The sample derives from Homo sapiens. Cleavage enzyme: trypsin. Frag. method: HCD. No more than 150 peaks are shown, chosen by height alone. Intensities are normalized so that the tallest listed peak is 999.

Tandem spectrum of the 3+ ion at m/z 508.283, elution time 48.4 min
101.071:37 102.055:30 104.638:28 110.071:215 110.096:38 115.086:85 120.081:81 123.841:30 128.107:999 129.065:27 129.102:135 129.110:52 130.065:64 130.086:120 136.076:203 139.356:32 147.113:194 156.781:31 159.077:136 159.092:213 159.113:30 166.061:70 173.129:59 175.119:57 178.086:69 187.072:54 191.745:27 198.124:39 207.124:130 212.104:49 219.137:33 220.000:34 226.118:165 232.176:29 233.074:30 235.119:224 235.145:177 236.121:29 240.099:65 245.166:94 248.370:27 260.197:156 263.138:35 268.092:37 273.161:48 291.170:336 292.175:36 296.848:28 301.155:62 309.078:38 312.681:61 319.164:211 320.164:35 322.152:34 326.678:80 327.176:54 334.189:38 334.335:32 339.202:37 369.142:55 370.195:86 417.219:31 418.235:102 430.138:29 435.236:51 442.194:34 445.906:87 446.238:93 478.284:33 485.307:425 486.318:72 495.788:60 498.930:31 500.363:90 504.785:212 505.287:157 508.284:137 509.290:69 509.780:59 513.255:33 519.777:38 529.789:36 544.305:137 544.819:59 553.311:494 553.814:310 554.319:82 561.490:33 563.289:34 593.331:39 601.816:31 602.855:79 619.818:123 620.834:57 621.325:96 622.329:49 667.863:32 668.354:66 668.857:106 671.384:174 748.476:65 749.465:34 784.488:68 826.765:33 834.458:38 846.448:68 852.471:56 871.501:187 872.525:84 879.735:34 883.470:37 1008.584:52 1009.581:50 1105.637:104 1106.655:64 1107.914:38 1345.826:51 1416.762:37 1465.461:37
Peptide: (ac)-LYVPHSLWPQIK
Confidence in the match: firm, 99%
Modifications: acetylation on the N-terminus
Formula: C75H111N17O17
Theoretical neutral mass: 1521.8344 Da
Intensity explained: 66%
Assigned peaks: 147.113 y1, 260.197 y2, 485.307 y4, 671.384 y5, 784.488 y6, 871.501 y7, 1008.584 y8, 504.785 y8^2+, 1105.637 y9, 553.311 y9^2+, 602.855 y10^2+, 319.164 b2, 418.235 b3, 326.678 b5^2+, 370.195 b6^2+, 852.471 b7, 519.777 b8^2+, 129.102 y1-H2O, 130.086 y1-NH3, 495.788 y8-H2O^2+, 544.305 y9-H2O^2+, 301.155 b2-H2O, 834.458 b7-H2O, 128.107 a1, 291.170 a2, 508.284 precursor^3+, 198.124 internal-PQ-CO, 207.124 internal-PH-CO, 226.118 internal-PQ, 235.119 internal-PH, 235.145 internal-YV-CO, 263.138 internal-YV, 322.152 internal-PHS, 334.189 internal-VPH, 339.202 internal-PQI, 435.236 internal-PHSL, 101.071 Imm-Q, 110.071 Imm-H, 136.076 Imm-Y, 159.092 Imm-W, 129.110 a1 isotope, 236.121 internal-PH isotope, 292.175 a2 isotope, 327.176 b5^2+ isotope, 505.287 y8^2+ isotope, 553.814 y9^2+ isotope, 554.319 y9^2+ 2nd isotope, 1009.581 y8 isotope